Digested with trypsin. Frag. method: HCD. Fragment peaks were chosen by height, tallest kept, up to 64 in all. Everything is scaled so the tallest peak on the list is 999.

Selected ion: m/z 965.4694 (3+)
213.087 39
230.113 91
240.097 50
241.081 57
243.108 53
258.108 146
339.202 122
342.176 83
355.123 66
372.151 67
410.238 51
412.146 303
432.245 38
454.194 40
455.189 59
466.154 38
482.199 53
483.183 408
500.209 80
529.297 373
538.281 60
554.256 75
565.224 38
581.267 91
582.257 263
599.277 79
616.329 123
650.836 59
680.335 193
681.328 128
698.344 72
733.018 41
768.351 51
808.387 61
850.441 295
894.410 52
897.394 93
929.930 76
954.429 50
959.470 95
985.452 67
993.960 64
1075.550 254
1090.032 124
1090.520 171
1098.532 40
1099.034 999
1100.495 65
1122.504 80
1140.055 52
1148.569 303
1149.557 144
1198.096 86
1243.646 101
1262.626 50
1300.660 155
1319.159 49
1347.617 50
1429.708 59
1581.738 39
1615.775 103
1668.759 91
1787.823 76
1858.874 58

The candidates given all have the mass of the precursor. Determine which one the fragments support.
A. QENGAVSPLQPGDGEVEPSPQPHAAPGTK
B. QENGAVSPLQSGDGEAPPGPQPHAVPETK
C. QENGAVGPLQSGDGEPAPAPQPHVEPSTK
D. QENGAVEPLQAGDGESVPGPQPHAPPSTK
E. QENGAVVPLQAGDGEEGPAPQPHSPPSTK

Candidate E. Count the b and y ions that match: 7 for A, 7 for B, 8 for C, 9 for D and 26 for E.

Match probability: 0.99
Fragment ions:
- a2, 230.113
- b2-H2O, 240.097
- b2-NH3, 241.081
- int(NGA), 243.108
- b2, 258.108
- int(PLQ), 339.202
- int(NGAV), 342.176
- b3-NH3, 355.123
- b3, 372.151
- int(PLQA), 410.238
- b4-NH3, 412.146
- y4, 432.245
- b5-H2O, 482.199
- b5-NH3, 483.183
- b5, 500.209
- y5, 529.297
- y10^2, 538.281
- b6-H2O, 581.267
- b6-NH3, 582.257
- b6, 599.277
- y6, 616.329
- y13^2, 650.836
- b7-H2O, 680.335
- b7-NH3, 681.328
- b7, 698.344
- y16^2, 808.387
- y8, 850.441
- y18^2, 894.410
- y19^2, 929.930
- parent-H2O^3, 959.470
- y20-NH3^2, 985.452
- y20^2, 993.960
- y10, 1075.550
- y22-H2O^2, 1090.032
- y22-NH3^2, 1090.520
- y22^2, 1099.034
- y23^2, 1148.569
- y24^2, 1198.096
- y12, 1243.646
- y13, 1300.660
- y27^2, 1319.159
- y14, 1429.708
- y16, 1615.775
- y18, 1787.823
- y19, 1858.874